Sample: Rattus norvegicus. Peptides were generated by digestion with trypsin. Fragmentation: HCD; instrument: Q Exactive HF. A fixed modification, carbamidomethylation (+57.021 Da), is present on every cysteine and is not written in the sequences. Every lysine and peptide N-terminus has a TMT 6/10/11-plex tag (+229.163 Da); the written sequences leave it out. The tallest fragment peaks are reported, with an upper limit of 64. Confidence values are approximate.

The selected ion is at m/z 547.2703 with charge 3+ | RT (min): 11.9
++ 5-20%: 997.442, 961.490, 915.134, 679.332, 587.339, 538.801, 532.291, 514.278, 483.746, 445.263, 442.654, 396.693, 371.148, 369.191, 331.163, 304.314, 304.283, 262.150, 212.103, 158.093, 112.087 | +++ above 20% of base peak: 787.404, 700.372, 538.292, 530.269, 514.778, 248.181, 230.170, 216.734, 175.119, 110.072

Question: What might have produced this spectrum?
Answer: TNSM[+15.9949]SSSGLGSPNR (99%)

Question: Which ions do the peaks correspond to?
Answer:
530.269,y5
175.119,y1
700.372,y7
230.170,intact tag
787.404,y8
532.291,b3
997.442,b8
445.263,b2
514.278,b3-H2O
679.332,b4
158.093,y1-NH3
369.191,y3-NH3
112.087,immonium R-NH3